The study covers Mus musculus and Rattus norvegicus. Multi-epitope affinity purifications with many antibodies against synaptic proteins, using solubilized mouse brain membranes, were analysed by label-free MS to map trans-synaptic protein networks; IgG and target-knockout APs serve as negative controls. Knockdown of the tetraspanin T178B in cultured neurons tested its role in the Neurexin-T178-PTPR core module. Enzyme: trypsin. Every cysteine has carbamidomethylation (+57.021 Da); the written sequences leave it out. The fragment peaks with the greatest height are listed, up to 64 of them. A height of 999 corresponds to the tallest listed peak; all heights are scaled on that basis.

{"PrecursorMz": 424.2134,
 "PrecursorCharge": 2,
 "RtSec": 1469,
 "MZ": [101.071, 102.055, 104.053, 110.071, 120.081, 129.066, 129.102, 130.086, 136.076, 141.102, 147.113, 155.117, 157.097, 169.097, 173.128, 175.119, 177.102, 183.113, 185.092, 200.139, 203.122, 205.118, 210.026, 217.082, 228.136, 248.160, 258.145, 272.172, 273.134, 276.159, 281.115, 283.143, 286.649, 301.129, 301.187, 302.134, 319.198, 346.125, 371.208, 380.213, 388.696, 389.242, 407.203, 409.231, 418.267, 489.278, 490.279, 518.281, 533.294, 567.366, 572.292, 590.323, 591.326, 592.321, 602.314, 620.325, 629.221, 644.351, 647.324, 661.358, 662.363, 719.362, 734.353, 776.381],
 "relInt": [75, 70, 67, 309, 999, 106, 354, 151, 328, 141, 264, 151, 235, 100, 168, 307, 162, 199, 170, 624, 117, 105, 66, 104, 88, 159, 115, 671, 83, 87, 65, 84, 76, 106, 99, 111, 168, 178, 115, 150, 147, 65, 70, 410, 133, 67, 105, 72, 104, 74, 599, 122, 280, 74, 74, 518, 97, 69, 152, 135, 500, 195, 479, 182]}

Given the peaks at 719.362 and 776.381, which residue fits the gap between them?
With a residue mass of 57.021, glycine (G) matches the gap of 57.019.

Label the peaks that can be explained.
F immonium at 120.08, y2 at 272.17, y4 at 572.29, y3 at 409.23, Y immonium at 136.08, H immonium at 110.07, y1 at 175.12, y5 at 719.36, y6 at 776.38, y6^2+ at 388.70, b2 at 129.07, y4^2+ at 286.65, a2 at 101.07

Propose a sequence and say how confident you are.
#1 AGFYHPR - 0.99

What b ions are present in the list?
b2.